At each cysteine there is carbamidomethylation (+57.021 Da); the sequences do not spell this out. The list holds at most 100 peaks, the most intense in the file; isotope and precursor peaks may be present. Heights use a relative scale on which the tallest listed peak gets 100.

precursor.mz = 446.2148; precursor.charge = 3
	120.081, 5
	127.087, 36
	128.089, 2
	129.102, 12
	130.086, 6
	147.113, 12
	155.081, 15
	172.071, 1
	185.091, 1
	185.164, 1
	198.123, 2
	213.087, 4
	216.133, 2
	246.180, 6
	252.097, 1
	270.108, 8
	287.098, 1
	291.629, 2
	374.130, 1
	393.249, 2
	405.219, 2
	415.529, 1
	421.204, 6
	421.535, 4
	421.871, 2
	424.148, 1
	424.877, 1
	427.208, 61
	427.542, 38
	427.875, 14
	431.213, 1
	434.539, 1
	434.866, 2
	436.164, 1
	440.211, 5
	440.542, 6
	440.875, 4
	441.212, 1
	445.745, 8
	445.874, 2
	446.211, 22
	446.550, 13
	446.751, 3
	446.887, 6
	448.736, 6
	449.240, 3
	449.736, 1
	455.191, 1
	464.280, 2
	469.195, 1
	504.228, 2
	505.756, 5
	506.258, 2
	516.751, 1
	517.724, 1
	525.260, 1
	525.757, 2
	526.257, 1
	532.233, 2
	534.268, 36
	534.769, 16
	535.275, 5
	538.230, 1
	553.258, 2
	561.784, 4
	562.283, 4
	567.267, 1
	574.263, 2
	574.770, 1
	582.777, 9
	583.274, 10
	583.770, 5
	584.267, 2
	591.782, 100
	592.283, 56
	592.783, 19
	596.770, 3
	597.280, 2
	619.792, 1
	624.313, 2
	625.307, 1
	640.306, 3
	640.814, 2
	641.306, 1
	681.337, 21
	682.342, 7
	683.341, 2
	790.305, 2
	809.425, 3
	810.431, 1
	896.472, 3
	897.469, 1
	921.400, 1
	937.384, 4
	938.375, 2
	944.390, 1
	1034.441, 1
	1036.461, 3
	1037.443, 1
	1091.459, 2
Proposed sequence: GPDGNSKGCAFVK
Match confidence: almost certain, 99%
Modified residues: only the fixed ones
Observed mass: 1335.623 Da
Residues the ladder does not order: C9-A10
Ion assignments: y1 (147.11) | y2 (246.18) | y3 (393.25) | y5 (624.31) | y6 (681.34) | y7 (809.43) | y7++ (405.22) | y8 (896.47) | y8++ (448.74) | y9++ (505.76) | y10++ (534.27) | y11++ (591.78) | y12++ (640.31) | y12+++ (427.21) | b2 (155.08) | b3 (270.11) | b10 (944.39) | b11 (1091.46) | y1-H2O (129.10) | y1-NH3 (130.09) | y10-H2O++ (525.26) | y10-NH3++ (525.76) | y11-H2O++ (582.78) | y11-NH3++ (583.27) | b3-H2O (252.10) | b5-NH3 (424.15) | a2 (127.09) | precursor-H2O+++ (440.21) | precursor-NH3+++ (440.54) | internal-GN (172.07) | internal-PD-CO (185.09) | internal-SK-H2O (198.12) | internal-PD (213.09) | internal-SK (216.13) | internal-DGN (287.10) | internal-DGNS (374.13) | internal-GCAF (436.16) | immonium F (120.08) | a2 isotope (128.09) | y12+++ isotope (427.54) | y12+++ 2nd isotope (427.88) | precursor-NH3+++ isotope (440.88) | precursor-NH3+++ 2nd isotope (441.21) | y8++ isotope (449.24) | y9++ isotope (506.26) | y10-NH3++ isotope (526.26) | y10++ isotope (534.77) | y10++ 2nd isotope (535.28) | y11-NH3++ isotope (583.77) | y11-NH3++ 2nd isotope (584.27) | y11++ isotope (592.28) | y11++ 2nd isotope (592.78) | y12++ isotope (640.81) | y6 isotope (682.34) | y6 2nd isotope (683.34) | y7 isotope (810.43) | y8 isotope (897.47)

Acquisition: Sample conditions: run type: standard. Spectra were acquired by HCD fragmentation. Source: synthetic peptides.